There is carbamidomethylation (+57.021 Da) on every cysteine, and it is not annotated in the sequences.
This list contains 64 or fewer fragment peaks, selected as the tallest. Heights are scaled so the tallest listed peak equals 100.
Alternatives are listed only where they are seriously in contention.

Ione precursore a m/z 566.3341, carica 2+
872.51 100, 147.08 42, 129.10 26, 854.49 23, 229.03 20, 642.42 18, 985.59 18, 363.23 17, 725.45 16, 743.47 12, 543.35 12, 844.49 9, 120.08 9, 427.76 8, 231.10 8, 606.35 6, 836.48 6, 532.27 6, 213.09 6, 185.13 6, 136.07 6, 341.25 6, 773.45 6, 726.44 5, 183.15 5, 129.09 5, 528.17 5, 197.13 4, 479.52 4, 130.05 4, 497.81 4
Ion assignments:
- b8, 872.51
- y2, 147.08
- b8-18, 854.49
- b6, 642.42
- b9, 985.59
- b7-18^2+, 363.23
- b7-18, 725.45
- b7, 743.47
- b5, 543.35
- b8-18^2+, 427.76
- TE internal, 231.10
- TE-18 internal, 213.09
- IA internal, 185.13
- b3, 341.25
- b7-17, 726.44
Likeliest peptide: KLVTTVTEIAG
How sure: 99%
PTMs: none
Cleavages seen: 6 of 10
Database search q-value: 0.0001
From protein: Adenylyl cyclase-associated protein 1 (CAP1, Q01518)
Measured neutral mass: 1130.654 Da
Residues whose order the peaks leave open: K1-V3, A10-G11

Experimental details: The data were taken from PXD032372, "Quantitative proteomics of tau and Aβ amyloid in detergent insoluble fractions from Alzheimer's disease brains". The analysed material came from Homo sapiens. Protease: Lys-N. Note that the data were acquired on Orbitrap Eclipse with HCD fragmentation.